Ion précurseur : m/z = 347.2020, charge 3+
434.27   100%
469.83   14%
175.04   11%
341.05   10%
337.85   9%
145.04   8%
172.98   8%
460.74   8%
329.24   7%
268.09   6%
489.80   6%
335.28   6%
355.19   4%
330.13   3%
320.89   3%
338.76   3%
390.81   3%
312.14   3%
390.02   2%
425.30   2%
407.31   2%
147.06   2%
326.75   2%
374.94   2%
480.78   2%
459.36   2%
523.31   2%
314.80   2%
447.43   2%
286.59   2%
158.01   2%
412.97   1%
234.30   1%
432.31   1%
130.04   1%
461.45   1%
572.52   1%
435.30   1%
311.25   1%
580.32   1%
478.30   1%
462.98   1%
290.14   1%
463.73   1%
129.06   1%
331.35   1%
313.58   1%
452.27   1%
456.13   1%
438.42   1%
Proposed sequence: TASAHIQALK [almost certain, 99%]
Molecular formula: C45H78N14O14; Calculated monoisotopic mass: 1038.5822 Da; Error: +1.9 ppm; Explained intensity: 51%; Bonds covered: 3 of 9; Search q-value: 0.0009; Observed mass: 1038.584 Da; Order not shown by the fragments: S3-L9
Fragment annotation: {"145.04": "a2", "147.06": "y1", "172.98": "b2", "434.27": "y8²⁺", "469.83": "y9²⁺"}

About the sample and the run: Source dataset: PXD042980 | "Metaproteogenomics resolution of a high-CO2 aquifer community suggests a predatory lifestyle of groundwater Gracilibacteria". Recorded for this sample: organism: groundwater microbial community; material: filtered groundwater biomass; setting: high-CO2 cold-water geyser groundwater; extract: SDS protein extract, in-gel tryptic digest. The proteins underwent trypsin digestion. Instrument used: LTQ Orbitrap Elite. Fragmentation used: CID. Fragments were measured at unit resolution, so match them within 0.5 m/z.